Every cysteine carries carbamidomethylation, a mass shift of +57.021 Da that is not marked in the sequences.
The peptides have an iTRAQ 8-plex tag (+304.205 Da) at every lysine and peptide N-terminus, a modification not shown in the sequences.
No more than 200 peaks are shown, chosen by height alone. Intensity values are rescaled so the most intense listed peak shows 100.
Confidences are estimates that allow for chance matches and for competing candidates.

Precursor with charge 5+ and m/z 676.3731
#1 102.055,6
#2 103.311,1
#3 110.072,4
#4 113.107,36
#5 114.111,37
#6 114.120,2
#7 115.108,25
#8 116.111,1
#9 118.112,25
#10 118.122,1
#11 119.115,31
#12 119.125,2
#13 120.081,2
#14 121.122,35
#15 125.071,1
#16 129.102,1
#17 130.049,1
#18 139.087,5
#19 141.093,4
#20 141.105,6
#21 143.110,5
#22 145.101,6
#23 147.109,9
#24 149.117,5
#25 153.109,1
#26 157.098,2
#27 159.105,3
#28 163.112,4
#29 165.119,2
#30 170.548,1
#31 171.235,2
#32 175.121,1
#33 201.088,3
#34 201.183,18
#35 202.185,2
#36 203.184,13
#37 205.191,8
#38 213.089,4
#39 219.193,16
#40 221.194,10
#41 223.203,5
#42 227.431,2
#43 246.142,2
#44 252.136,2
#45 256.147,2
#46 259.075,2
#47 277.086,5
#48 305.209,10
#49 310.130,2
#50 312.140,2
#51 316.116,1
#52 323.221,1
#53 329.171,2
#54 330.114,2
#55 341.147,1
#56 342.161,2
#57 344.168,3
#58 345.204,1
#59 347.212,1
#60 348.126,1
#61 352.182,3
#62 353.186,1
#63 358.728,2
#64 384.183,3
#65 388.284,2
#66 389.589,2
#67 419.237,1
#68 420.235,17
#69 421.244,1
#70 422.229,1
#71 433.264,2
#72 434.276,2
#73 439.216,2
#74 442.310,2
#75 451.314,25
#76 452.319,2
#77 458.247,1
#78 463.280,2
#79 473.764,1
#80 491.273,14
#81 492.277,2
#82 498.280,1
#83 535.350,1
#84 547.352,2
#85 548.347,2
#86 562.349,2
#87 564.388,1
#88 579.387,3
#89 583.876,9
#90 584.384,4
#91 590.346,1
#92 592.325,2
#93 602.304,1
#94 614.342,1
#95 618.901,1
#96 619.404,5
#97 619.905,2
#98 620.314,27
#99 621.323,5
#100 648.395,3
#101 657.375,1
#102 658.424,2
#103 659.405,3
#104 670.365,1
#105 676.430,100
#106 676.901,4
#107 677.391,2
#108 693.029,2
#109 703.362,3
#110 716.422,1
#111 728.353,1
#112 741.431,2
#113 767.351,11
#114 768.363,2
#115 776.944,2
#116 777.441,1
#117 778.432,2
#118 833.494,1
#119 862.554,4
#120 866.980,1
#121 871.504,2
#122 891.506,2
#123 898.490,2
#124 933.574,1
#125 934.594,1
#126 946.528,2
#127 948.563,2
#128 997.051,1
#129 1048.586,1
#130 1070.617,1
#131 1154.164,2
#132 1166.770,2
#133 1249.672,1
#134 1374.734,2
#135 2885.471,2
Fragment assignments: 114.111 is tag reporter; 113.107 is tag reporter; 121.122 is tag reporter; 119.115 is tag reporter; 620.314 is b3; 451.314 is y1; 115.108 is tag reporter; 118.112 is tag reporter; 420.235 is b1; 491.273 is b2; 767.351 is b4; 305.209 is tag ion; 583.876 is y4²⁺; 102.055 is E immonium; 619.404 is y5²⁺; 463.280 is a2; 619.905 is y5²⁺+i; 592.325 is a3; 741.431 is y7²⁺; 492.277 is b2+i; 114.120 is tag reporter; 1166.770 is y4; 389.589 is y4³⁺; 452.319 is y1+i; 442.310 is y2²⁺; 776.944 is y8²⁺; 118.122 is tag reporter; 777.441 is y8²⁺+i; 833.494 is y9²⁺; 116.111 is tag reporter; 602.304 is b3-H2O; 535.350 is y3²⁺
First choice: DAEM[Oxidation]PATEKDLAEDAPWKK
Certainty: secure
Chemical formula: C121[13C]28H241N35[15N]4O46S; Bond coverage: 12 of 18; Neutral mass: 3376.829 Da

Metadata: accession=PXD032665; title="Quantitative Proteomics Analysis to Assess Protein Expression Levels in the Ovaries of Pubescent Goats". Organism: Capra hircus. Experimental condition: strain: Anhui white goat; material: ovary; itraq mix: prepubertal and pubertal ovaries. The proteins were cleaved with trypsin. The peptides were measured on Q Exactive HF.